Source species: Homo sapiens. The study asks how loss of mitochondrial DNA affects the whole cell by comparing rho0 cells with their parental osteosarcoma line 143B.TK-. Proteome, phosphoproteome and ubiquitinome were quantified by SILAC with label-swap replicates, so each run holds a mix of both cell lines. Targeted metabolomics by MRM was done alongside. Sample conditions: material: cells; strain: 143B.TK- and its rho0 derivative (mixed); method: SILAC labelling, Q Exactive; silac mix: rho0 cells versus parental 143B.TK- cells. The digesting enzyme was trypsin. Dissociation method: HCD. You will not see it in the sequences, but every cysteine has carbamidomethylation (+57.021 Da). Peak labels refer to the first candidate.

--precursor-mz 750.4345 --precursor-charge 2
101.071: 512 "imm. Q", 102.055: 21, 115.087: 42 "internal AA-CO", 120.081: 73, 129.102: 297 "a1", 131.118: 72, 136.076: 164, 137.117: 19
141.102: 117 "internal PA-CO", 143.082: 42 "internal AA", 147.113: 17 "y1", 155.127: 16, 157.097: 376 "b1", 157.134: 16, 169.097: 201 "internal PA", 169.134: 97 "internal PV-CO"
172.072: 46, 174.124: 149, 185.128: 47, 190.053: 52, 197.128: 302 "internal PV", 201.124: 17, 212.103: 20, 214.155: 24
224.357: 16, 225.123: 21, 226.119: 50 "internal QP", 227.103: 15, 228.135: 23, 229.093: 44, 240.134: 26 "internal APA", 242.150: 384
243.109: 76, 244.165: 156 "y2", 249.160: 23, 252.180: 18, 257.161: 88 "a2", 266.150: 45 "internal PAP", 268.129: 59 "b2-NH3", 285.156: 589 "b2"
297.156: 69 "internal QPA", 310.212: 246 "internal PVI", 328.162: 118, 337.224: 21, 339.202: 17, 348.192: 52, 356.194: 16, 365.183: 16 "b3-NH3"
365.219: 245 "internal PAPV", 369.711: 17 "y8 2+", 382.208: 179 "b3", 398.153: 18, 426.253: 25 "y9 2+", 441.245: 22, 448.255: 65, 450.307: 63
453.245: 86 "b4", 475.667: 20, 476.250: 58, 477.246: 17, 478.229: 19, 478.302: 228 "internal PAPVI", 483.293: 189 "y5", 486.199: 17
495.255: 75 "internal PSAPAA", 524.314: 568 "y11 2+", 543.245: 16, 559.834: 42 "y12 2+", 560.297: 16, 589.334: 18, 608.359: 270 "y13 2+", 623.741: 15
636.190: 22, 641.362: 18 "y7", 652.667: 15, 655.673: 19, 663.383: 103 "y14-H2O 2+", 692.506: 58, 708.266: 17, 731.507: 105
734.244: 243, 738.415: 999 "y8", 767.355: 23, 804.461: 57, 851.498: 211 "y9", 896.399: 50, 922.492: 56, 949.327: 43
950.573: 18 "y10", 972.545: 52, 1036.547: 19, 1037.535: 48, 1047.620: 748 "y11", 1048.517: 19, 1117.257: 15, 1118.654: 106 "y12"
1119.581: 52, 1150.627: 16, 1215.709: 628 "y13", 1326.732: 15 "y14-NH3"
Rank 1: [+43.0058]-LQPAPVIPSAPAAPK
Probability correct: 0.99
Modified residues: carbamylation on the N-terminus | Theoretical neutral mass: 1498.8508 Da | Species: Homo sapiens